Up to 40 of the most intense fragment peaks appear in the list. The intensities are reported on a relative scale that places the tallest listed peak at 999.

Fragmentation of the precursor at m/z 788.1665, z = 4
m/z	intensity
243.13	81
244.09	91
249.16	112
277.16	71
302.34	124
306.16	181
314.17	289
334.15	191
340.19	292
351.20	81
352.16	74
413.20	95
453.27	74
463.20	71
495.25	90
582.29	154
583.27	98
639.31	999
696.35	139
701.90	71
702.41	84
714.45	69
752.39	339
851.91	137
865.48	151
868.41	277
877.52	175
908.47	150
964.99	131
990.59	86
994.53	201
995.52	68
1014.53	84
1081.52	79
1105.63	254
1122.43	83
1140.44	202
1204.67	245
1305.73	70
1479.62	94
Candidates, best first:
- LAELPDLQELVLIGNPLHQQHASTGNWR | possible
Assigned peaks:
314.17: b3
352.16: y6-NH3++
851.91: y15++
908.47: y24+++
964.99: y17++
1014.53: y18++

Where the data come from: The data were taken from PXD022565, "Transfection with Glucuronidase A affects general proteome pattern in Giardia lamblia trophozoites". The sample was taken from Giardia duodenalis assemblage B. Sample details: strain: WBC6; material: trophozoites; genotype: wild type (untransfected); medium: modified TYI-S-33. Enzyme: trypsin. Acquired on Q Exactive HF with HCD.